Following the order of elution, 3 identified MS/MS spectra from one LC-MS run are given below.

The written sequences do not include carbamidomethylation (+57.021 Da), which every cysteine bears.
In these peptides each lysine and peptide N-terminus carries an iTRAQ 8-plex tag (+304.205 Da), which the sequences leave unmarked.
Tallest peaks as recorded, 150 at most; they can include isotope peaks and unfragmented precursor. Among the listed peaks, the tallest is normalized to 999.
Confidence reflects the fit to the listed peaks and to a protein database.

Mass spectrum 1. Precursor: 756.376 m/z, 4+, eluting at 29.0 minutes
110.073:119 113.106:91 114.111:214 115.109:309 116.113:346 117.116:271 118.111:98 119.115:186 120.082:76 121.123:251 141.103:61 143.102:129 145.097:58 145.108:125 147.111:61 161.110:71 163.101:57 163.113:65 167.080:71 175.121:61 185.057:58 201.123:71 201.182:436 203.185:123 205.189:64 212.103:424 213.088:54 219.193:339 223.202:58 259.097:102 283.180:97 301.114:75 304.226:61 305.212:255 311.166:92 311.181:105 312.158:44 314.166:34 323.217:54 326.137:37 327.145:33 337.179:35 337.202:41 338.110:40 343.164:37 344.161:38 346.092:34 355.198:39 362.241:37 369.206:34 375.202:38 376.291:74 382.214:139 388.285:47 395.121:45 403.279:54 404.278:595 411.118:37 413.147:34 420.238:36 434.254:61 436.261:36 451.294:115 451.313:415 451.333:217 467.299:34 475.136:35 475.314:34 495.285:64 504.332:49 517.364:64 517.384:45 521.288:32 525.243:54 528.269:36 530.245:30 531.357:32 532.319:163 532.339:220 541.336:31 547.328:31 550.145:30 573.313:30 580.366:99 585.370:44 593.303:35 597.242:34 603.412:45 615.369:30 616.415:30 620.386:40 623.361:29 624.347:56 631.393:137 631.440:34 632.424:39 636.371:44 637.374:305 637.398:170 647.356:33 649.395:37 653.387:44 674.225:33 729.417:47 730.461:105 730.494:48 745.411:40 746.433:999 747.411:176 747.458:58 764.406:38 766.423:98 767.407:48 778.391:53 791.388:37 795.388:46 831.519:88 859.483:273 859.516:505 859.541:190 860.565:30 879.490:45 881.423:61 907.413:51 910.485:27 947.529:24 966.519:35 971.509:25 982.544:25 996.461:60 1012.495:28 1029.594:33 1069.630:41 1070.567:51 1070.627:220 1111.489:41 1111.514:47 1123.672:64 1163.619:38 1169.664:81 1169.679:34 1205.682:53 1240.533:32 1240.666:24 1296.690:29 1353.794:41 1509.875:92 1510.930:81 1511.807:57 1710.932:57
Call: VQVDIPNVALEGNEEDDDEGEK, 0.99
Explained intensity: 44%
Stretches of unproven order: P6-N7, A9-L10, E11-E14
Fragment ions: 113.106 -> reporter ion; 114.111 -> reporter ion; 115.109 -> reporter ion; 116.113 -> reporter ion; 117.116 -> reporter ion; 118.111 -> reporter ion; 119.115 -> reporter ion; 121.123 -> reporter ion; 301.114 -> int EGN; 305.212 -> whole tag; 375.202 -> y4-NH3++; 376.291 -> a1; 404.278 -> b1; 451.313 -> y1; 532.339 -> b2; 580.366 -> y2; 603.412 -> a3; 631.393 -> b3; 637.374 -> y3; 729.417 -> b4-NH3; 746.433 -> b4; 766.423 -> y4; 831.519 -> a5; 859.516 -> b5; 996.461 -> y6; 1070.627 -> b7; 1111.514 -> y7; 1169.664 -> b8; 1240.533 -> y8; 1353.794 -> b10

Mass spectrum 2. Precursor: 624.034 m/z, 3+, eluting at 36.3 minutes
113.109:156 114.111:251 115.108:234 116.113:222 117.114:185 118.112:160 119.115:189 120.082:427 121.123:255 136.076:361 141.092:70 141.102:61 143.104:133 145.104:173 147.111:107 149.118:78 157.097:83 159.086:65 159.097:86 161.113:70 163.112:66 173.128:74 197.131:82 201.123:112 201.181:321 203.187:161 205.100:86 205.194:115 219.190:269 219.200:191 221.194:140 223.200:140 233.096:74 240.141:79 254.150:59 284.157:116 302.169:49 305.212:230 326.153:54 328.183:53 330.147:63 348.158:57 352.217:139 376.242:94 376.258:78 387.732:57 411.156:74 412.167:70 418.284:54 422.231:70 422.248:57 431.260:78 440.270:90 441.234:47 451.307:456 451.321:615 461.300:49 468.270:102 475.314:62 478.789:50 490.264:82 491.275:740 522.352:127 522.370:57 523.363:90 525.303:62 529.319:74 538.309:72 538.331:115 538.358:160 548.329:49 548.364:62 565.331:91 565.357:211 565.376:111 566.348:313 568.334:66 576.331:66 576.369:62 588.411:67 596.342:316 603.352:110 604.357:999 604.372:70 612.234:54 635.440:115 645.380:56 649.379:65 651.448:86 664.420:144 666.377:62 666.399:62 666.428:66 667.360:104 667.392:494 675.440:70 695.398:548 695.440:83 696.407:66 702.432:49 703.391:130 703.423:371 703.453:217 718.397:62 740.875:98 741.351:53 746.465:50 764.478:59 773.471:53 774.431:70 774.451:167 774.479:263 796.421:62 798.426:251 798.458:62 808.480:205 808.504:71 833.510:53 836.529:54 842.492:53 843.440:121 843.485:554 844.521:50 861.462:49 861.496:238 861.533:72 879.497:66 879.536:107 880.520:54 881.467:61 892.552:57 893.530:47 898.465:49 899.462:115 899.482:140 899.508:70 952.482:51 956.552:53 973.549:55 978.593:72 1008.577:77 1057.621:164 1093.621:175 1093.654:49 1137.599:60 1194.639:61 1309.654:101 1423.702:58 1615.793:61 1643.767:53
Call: YGAVLAVDLVNK, 0.99
Explained intensity: 24%
Species: Arachis hypogaea
Stretches of unproven order: none
Fragment ions: 113.109 -> reporter ion; 114.111 -> reporter ion; 115.108 -> reporter ion; 116.113 -> reporter ion; 117.114 -> reporter ion; 118.112 -> reporter ion; 119.115 -> reporter ion; 136.076 -> Imm-Y; 305.212 -> whole tag; 451.321 -> y1; 468.270 -> b1; 525.303 -> b2; 548.329 -> y2-NH3; 565.357 -> y2; 568.334 -> a3; 596.342 -> b3; 664.420 -> y3; 695.398 -> b4; 696.407 -> b4 13C; 808.480 -> b5; 879.536 -> b6; 892.552 -> y5; 978.593 -> b7; 1093.621 -> b8
Apparently also in the isolation window: ADLVASLTMTDK, charge 3, m/z 625.01; its peaks: 491.275 -> b2; 566.348 -> y2; 604.357 -> b3; 667.392 -> y3; 861.496 -> b6; 899.482 -> y5

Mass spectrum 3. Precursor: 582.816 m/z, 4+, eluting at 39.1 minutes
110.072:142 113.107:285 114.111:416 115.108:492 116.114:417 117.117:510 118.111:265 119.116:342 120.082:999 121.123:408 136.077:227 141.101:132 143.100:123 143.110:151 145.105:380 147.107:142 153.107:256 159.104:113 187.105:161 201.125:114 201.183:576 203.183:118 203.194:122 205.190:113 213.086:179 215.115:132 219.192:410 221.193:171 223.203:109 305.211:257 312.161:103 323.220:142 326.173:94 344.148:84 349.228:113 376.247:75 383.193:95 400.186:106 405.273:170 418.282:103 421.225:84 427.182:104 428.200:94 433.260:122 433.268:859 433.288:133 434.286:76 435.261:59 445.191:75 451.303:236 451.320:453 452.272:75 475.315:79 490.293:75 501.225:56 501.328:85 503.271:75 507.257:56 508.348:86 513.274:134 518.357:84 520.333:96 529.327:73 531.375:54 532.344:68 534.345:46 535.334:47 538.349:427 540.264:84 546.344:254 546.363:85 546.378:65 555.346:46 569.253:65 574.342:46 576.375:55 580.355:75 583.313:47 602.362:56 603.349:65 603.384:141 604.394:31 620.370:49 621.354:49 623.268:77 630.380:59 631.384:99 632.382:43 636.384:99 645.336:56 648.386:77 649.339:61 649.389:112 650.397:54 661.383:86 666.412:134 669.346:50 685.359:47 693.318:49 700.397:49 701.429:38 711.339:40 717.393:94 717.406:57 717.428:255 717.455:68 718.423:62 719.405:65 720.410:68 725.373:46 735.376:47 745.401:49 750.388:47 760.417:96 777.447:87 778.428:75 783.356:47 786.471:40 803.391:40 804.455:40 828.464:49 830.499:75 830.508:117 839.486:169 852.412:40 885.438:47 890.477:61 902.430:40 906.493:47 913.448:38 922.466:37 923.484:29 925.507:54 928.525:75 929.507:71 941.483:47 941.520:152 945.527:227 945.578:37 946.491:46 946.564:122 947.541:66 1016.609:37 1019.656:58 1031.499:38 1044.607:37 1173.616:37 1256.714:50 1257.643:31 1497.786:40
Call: QIGNLDVETIFQQSK, 0.99
Explained intensity: 38%
Species: Arachis hypogaea
Stretches of unproven order: E8-I10, F11-Q12
Fragment ions: 113.107 -> reporter ion; 114.111 -> reporter ion; 115.108 -> reporter ion; 116.114 -> reporter ion; 117.117 -> reporter ion; 118.111 -> reporter ion; 119.116 -> reporter ion; 121.123 -> reporter ion; 344.148 -> int DVE; 400.186 -> int GNLD; 405.273 -> a1; 433.268 -> b1; 434.286 -> y1-NH3; 451.320 -> y1; 518.357 -> a2; 520.333 -> y2-H2O; 529.327 -> b2-NH3; 538.349 -> y2; 546.363 -> b2; 603.384 -> b3; 648.386 -> y3-H2O; 649.389 -> y3-NH3; 650.397 -> y3-NH3 13C; 666.412 -> y3; 700.397 -> b4-NH3; 717.428 -> b4; 777.447 -> y4-NH3; 830.508 -> b5; 928.525 -> b6-NH3; 941.520 -> y5; 945.527 -> b6; 1016.609 -> a7; 1044.607 -> b7

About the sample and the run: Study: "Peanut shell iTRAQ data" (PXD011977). In terms of species, the sample is from Arachis hypogaea. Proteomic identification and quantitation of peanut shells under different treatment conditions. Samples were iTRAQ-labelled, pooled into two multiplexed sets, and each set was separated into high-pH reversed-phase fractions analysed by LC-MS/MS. Sample conditions: run type: fraction series; material: shell; extract: high-pH reversed-phase peptide fraction; itraq channels: mixed treatment conditions. The proteins underwent trypsin digestion. Instrument: TripleTOF 5600.